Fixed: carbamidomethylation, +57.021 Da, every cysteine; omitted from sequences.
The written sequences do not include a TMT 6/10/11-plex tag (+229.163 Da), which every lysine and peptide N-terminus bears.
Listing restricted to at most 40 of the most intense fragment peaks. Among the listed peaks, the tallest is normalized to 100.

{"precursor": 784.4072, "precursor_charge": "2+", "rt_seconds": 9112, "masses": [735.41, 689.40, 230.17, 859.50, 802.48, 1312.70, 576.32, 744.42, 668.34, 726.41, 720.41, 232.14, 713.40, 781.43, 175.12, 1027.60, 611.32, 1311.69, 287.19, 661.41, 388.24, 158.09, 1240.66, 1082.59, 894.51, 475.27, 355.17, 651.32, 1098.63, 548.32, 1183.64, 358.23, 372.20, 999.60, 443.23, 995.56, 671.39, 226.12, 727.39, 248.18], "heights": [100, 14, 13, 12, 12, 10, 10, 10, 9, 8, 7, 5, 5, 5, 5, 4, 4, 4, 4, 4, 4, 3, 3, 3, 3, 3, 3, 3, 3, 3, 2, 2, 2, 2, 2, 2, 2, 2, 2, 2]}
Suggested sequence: GTSTLLGPAAAS[Phospho]GR
Match confidence: 99%
Alternative assignments: none found
PTMs: phosphorylation on S12
Formula: C60[13C]4H112N18[15N]O24P
Monoisotopic mass: 1566.7970 Da
Precursor error: +1.8 ppm
Matched intensity: 80%
Cleavages seen: 11 of 13
Protein: Deleted in lung and esophageal cancer protein 1 Ig-like domain-containing protein (CHLRE_06g296850v5, A0A2K3DQM4)
Protein positions: 1885-1898
Matched peaks: 158.09 y1-NH3; 175.12 y1; 226.12 GPA internal; 230.17 tag ion; 232.14 y2; 287.19 b1; 372.20 y4-H3PO4; 388.24 b2; 443.23 y5-H3PO4; 475.27 b3; 548.32 a4; 576.32 b4; 611.32 y7-H3PO4; 661.41 a5; 668.34 y8-H3PO4; 671.39 b5-H2O; 689.40 b5; 735.41 precursor-H3PO4++; 781.43 y9-H3PO4; 802.48 b6; 859.50 b7; 894.51 y10-H3PO4; 995.56 y11-H3PO4; 999.60 a9; 1027.60 b9; 1082.59 y12-H3PO4; 1098.63 b10; 1183.64 y13-H3PO4

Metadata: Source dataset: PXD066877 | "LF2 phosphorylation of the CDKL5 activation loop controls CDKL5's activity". The sample under study is from Chlamydomonas reinhardtii. Sample conditions: method: TMT 6-plex, Q Exactive Plus. The peptides come from proteins digested with trypsin. Fragmentation was carried out by HCD.